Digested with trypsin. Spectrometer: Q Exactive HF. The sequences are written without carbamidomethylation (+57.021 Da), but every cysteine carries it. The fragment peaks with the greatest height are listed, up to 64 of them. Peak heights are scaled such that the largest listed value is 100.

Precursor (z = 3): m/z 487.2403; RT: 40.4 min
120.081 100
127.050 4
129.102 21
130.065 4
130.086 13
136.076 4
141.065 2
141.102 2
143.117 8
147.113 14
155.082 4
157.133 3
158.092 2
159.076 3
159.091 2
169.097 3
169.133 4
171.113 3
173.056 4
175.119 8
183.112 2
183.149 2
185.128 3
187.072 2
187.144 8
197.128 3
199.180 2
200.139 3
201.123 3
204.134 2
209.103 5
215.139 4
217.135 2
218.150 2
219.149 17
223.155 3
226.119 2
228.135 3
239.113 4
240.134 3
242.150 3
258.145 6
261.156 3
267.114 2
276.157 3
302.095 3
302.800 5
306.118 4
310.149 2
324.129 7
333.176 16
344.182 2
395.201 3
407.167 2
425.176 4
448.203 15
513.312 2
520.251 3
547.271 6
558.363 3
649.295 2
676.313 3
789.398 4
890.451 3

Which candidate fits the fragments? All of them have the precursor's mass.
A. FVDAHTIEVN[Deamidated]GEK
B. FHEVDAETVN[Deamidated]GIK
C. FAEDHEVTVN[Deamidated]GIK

(A)
b and y ion matches: 9 for A, 1 for B and 1 for C.

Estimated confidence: 0.99
Peak labels: 120.081 [imm(F)]; 129.102 [y1-18]; 130.086 [y1-17]; 147.113 [y1]; 159.076 [DA-28 internal]; 173.056 [N[Deamidated]G internal]; 187.072 [DA internal]; 187.144 [TI-28 internal]; 197.128 [TI-18 internal]; 209.103 [AH internal]; 215.139 [TI internal]; 219.149 [a2]; 239.113 [HT internal]; 258.145 [y2-18]; 276.157 [y2]; 302.095 [N[Deamidated]GE internal]; 310.149 [AHT internal]; 324.129 [DAH internal]; 333.176 [y3]; 344.182 [TIE internal]; 395.201 [y7^2+]; 425.176 [DAHT internal]; 448.203 [y4]; 547.271 [y5]; 676.313 [y6]; 789.398 [y7]; 890.451 [y8]